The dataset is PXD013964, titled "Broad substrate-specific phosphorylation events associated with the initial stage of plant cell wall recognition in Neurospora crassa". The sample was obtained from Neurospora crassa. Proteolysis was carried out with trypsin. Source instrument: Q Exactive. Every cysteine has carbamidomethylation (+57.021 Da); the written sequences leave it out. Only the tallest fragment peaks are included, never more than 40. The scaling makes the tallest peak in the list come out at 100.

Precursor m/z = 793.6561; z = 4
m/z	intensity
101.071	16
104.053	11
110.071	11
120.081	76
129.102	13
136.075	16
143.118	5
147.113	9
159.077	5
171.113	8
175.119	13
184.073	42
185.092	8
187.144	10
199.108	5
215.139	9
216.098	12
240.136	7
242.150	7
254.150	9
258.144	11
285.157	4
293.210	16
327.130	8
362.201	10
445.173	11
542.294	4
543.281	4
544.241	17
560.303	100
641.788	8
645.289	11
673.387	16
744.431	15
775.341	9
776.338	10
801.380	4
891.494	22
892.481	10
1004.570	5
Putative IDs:
1. SGIPSEMVTFTAGNFASAIASQLFAIPTSQK, 90%
Elemental formula: C142H223N35O45S; Calculated monoisotopic mass: 3170.5958 Da; Precursor error: -0.2 ppm; Share of listed intensity explained: 70%; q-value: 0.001; Protein's organism: Neurospora crassa; Precursor neutral mass: 3170.595 Da; Order not fixed by the main ion series: S1-I3, P4-V8, T9-Q22, P27-T28, S29-Q30
Interpreted peaks:
560.303  y5
120.081  imm. F
891.494  y8
544.241  int PSEMV
673.387  y6
101.071  imm. Q
744.431  y7
129.102  y1-H2O
216.098  int SQ
104.053  imm. M
645.289  int PSEMVT
258.144  b3
445.173  int PSEM
362.201  y3
147.113  y1
185.092  int PS
171.113  int GI
242.150  int QL
240.136  b3-H2O
159.077  int AS
199.108  int PT
1004.570  y9
143.118  int GI-CO
801.380  b8
543.281  y5-NH3
542.294  y5-H2O